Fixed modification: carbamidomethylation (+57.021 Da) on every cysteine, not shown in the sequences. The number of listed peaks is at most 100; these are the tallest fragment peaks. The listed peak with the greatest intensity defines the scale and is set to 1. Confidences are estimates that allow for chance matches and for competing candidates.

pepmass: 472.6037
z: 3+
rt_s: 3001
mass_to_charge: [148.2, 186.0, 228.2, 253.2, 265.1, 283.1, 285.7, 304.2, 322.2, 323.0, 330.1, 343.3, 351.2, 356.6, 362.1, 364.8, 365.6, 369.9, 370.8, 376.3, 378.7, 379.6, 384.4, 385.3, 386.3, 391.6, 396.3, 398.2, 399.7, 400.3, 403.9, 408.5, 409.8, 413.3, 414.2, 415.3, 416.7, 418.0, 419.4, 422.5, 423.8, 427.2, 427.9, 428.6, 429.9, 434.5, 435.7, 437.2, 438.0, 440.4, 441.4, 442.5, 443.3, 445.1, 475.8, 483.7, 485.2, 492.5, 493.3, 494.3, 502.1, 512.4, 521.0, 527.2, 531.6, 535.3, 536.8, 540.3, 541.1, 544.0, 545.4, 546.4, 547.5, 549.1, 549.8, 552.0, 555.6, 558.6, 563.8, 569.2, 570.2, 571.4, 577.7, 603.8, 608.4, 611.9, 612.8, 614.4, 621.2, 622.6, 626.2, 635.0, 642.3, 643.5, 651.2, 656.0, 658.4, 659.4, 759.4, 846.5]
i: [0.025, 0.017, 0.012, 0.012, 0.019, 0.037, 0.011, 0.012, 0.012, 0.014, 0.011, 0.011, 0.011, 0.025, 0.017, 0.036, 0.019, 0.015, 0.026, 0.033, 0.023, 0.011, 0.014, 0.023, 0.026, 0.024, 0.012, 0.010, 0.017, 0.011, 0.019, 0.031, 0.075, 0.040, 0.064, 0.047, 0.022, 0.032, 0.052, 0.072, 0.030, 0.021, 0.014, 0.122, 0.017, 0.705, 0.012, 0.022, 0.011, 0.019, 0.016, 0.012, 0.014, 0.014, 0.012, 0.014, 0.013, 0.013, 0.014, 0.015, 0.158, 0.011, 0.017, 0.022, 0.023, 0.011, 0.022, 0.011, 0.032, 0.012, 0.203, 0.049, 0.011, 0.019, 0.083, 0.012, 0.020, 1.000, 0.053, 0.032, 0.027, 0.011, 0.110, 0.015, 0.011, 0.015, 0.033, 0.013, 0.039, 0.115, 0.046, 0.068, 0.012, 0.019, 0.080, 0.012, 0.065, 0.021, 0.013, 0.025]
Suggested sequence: DGKIRSTIARGIE
Est. probability: 99%
PTMs: none; Error: +0.0 ppm; Backbone bonds with an ion: 8 of 12; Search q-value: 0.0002; Protein: Pyrroline-5-carboxylate reductase (pro3, Q9P7Y7); Residues: 259-271; Organism: Schizosaccharomyces pombe; Stretches of unproven order: S6-T7, A9-I12
Ions assigned: 148.2: y(1), 283.1: b(3)-H2O, 414.2: b(4), 428.6: y(12)-H2O 3+ or y(12)-NH3 3+, 434.5: y(12) 3+, 502.1: y(9) 2+, 545.4: y(5), 546.4: y(5) M+1, 549.8: b(10) 2+ or y(10)-NH3 2+, 558.6: y(10) 2+, 622.6: y(11) 2+, 635.0: b(12) 2+, 658.4: y(6), 659.4: y(6) M+1, 846.5: y(8)

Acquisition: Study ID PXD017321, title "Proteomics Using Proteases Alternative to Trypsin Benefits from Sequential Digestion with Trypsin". Organism of origin: Schizosaccharomyces pombe OY26. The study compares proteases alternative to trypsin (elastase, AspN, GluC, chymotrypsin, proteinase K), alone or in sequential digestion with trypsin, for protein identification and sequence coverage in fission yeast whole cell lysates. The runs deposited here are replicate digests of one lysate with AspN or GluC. The peptides result from digestion with Glu-C. Fragmentation: CID; instrument: LTQ Orbitrap Elite. Fragment m/z values are accurate only to about 0.5.